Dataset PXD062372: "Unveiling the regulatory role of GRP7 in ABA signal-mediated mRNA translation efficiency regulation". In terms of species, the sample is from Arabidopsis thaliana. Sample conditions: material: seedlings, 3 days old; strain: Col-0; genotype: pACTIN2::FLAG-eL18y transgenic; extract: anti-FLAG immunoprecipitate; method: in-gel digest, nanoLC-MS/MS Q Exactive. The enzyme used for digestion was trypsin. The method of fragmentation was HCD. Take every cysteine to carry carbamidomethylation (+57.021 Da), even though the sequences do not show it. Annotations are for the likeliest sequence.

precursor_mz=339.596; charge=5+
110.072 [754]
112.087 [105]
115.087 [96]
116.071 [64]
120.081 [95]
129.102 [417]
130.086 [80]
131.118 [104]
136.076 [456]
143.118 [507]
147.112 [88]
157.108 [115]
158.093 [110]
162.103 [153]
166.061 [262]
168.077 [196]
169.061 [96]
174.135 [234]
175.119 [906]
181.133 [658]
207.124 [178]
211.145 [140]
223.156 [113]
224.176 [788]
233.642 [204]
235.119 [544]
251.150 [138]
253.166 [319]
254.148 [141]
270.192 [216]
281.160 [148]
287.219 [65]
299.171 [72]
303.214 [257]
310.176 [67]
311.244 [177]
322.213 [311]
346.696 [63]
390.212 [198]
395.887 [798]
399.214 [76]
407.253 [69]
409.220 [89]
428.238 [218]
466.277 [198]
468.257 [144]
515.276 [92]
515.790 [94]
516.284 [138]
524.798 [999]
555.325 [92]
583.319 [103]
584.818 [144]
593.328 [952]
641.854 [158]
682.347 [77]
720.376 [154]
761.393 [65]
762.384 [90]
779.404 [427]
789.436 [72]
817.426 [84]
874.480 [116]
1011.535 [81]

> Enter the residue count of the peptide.
Peptide length = 14 residues.

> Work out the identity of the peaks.
175.119 = y1; 303.214 = y2; 466.277 = y3; 233.642 = y3^2+; 682.347 = y5; 779.404 = y6; 468.257 = y7^2+; 524.798 = y8^2+; 593.328 = y9^2+; 395.887 = y9^3+; 641.854 = y10^2+; 428.238 = y10^3+; 299.171 = b3; 157.108 = y1-18; 158.093 = y1-17; 761.393 = y6-18; 762.384 = y6-17; 515.790 = y8-18^2+; 516.284 = y8-17^2+; 584.818 = y9-17^2+; 281.160 = b3-18; 207.124 = int(PH-28); 211.145 = int(IP); 223.156 = int(HL-28); 235.119 = int(PH); 251.150 = int(HL); 270.192 = int(LR); 407.253 = int(HLR); 110.072 = imm(H); 112.087 = imm(R-17); 136.076 = imm(Y)

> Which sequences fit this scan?
* IQGIPHLRPSEYKR (confidence 99%)